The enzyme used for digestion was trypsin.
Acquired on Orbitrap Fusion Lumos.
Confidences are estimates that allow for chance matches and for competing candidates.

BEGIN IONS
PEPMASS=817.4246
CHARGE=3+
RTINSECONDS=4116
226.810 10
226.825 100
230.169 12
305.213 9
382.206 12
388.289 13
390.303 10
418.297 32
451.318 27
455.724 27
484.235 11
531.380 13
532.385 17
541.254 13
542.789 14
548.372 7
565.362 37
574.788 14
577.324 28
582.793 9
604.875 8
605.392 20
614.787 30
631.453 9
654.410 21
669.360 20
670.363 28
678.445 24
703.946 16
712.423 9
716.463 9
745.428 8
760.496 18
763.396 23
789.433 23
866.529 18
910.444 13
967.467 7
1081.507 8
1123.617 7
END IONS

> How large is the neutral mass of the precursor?
First m/z − 1.00728, then × 3: 2449.252 Da.

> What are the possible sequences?
[TMTpro]-SGGAWM[Oxidation]GNFVEQSTLNK[TMTpro], 0.99

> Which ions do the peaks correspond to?
cleaved tag at 305.213, y1 at 451.318, y2 at 565.362, b4 at 577.324, y3 at 678.445, b5 at 763.396, y5 at 866.529, b6 at 910.444, b7 at 967.467, b8 at 1081.507, y7 at 1123.617

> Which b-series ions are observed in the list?
b4, b5, b6, b7 and b8.

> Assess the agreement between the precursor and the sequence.
Calc. m/z 817.4258, error -1.5 ppm.